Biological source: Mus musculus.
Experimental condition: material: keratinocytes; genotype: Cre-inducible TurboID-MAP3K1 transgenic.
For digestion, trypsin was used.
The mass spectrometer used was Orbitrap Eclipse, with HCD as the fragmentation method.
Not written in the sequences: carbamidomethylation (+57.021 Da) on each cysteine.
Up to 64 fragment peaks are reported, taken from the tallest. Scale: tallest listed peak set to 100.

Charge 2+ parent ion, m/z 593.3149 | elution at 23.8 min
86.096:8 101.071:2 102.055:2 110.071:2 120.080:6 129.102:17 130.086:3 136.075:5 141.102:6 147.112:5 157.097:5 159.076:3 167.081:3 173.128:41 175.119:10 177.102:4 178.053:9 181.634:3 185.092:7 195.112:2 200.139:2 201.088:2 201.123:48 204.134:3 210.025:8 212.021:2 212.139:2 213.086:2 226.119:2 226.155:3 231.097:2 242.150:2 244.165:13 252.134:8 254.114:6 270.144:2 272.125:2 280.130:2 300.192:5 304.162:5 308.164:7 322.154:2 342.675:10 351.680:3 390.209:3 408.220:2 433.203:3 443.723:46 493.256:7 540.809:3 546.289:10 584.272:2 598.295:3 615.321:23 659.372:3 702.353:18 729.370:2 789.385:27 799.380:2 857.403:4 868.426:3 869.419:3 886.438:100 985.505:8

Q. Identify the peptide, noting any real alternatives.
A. {"SIVPSSPQSQR": "99%"}

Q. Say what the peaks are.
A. y8 = 886.44, b2 = 201.12, y8++ = 443.72, a2 = 173.13, y7 = 789.39, y5 = 615.32, y6 = 702.35, y1 = 175.12, y6-H2O++ = 342.68, imm(L/I) = 86.10, y9 = 985.51, y9++ = 493.26, internal PS = 185.09, y5++ = 308.16, internal PSS-H2O = 254.11, internal PS-CO = 157.10, b3 = 300.19, y6++ = 351.68, y5-NH3 = 598.30, y8-NH3 = 869.42, y3 = 390.21, y8-H2O = 868.43, internal PS-H2O = 167.08, internal PSS = 272.13, internal PQ = 226.12, imm(Q) = 101.07

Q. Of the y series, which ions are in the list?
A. y1, y3, y5, y6, y7, y8 and y9.

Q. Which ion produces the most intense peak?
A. m/z 886.438 is y8: the last 8 residues (PSSPQSQR), charge 1+.

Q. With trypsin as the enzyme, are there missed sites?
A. Zero.